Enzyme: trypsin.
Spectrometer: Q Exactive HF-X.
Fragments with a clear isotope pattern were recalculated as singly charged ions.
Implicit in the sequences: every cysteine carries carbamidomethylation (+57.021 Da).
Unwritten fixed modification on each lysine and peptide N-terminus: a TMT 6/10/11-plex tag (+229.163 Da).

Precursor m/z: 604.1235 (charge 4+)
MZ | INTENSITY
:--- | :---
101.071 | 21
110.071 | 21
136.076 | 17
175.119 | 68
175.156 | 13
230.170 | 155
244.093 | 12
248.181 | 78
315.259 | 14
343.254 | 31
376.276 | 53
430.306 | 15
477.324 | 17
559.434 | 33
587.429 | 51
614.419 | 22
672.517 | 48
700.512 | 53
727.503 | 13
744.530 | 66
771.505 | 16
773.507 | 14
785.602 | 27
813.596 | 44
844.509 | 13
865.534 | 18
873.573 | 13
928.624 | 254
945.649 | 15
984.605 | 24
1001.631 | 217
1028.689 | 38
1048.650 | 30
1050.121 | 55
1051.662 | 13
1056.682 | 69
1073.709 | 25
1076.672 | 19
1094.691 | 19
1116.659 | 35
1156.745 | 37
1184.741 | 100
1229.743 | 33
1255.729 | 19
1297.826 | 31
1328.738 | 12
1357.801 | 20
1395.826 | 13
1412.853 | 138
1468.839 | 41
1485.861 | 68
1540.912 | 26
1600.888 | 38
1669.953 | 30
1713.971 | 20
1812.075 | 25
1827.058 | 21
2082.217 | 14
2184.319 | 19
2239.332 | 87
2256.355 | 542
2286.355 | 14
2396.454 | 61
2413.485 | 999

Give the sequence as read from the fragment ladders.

The precursor m/z of 604.1235 at charge 4+ translates to a neutral mass of 2412.465 Da.

y ladder, read from the C-terminal end, beginning with water plus a proton (19.018):
y1 175.119: +156.101 = R
y(n) 744.530: +569.411 = residues not identified by this step
y(n) 873.573: +129.043 = E
y(n) 1001.631: +128.058 = Q
y(n) 1116.659: +115.028 = D
y(n) 1229.743: +113.084 = L/I
y(n) 1357.801: +128.058 = Q
y(n) 1485.861: +128.060 = Q
y(n) 1600.888: +115.027 = D
y(n) 1713.971: +113.083 = L/I
y(n) 1827.058: +113.087 = L/I
From the last y ion to the whole peptide (MH+): 586.41 = K(+229.16) with the terminal +229.16

b ladder from the N-terminus, baseline proton = 1.007:
b1 587.429: +586.422 = K(+229.16) with the terminal +229.16
b2 700.512: +113.083 = L/I
b3 813.596: +113.084 = L/I
b4 928.624: +115.028 = D
b5 1056.682: +128.058 = Q
b6 1184.741: +128.059 = Q
b7 1297.826: +113.085 = L/I
b8 1412.853: +115.027 = D
b9 1540.912: +128.059 = Q
b10 1669.953: +129.041 = E

That gives KLLDQQLDQE[569.411 Da]R; these steps do not settle the rest. Read L as L or I.

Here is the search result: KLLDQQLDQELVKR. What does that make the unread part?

Gap 569.411 -> LVK[TMT6plex] (569.410)
Total: 2412.467 Da calculated, 2412.465 Da from the precursor.

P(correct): 0.99
Interpreted peaks:
175.119 y1
744.530 y4
873.573 y5
1001.631 y6
1116.659 y7
1229.743 y8
1357.801 y9
1485.861 y10
1600.888 y11
1713.971 y12
1827.058 y13
587.429 b1
700.512 b2
813.596 b3
928.624 b4
1056.682 b5
1184.741 b6
1297.826 b7
1412.853 b8
1540.912 b9
1669.953 b10
614.419 y3-NH3
727.503 y4-NH3
984.605 y6-NH3
1468.839 y10-NH3
1395.826 b8-NH3
559.434 a1
672.517 a2
785.602 a3
1028.689 a5
1156.745 a6
2413.485 precursor
244.093 int. DQ
101.071 imm(Q)
230.170 tag ion